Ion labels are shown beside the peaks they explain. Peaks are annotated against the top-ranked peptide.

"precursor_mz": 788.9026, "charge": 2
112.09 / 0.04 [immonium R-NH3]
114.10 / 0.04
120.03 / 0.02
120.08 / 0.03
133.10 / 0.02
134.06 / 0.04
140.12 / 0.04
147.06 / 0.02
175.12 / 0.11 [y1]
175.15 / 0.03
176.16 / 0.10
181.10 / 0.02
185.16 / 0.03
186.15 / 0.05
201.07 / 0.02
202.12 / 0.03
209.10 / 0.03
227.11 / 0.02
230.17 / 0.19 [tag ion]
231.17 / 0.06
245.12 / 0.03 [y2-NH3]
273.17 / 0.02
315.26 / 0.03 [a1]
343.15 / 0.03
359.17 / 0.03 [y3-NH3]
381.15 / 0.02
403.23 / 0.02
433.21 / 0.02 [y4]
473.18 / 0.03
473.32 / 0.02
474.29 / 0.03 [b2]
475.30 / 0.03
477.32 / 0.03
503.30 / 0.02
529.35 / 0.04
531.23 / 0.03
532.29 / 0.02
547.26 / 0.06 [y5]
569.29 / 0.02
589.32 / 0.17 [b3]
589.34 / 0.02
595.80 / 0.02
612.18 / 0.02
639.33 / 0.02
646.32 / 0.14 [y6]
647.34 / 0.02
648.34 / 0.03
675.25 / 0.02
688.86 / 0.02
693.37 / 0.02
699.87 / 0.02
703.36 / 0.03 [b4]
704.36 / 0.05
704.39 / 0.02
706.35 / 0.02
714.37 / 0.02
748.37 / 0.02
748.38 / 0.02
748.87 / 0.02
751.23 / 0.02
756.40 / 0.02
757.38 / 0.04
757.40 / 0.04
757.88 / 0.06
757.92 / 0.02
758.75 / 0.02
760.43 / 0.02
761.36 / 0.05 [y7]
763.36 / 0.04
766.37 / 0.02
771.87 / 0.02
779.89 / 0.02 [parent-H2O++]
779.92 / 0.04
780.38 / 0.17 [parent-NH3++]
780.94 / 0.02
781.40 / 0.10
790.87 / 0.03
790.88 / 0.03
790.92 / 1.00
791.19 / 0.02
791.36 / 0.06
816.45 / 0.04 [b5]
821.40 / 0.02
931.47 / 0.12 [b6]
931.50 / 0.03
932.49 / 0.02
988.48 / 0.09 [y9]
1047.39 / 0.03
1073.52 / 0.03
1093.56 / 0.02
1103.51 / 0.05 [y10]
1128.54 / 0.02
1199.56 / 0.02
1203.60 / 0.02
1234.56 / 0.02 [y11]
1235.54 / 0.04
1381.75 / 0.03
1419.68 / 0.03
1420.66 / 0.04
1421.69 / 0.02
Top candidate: [+229.1629]-IMDNIDVNGNSR (prob. 0.99)
Mods: a TMT 6/10/11-plex tag on the N-terminus; Chemical formula: C61[13C]4H110N19[15N]O23S; Theoretical neutral mass: 1575.7878 Da; Explained intensity: 30%; Observed mass: 1575.791 Da

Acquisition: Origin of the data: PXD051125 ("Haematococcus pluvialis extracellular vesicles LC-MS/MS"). Peptides were produced with trypsin as the protease.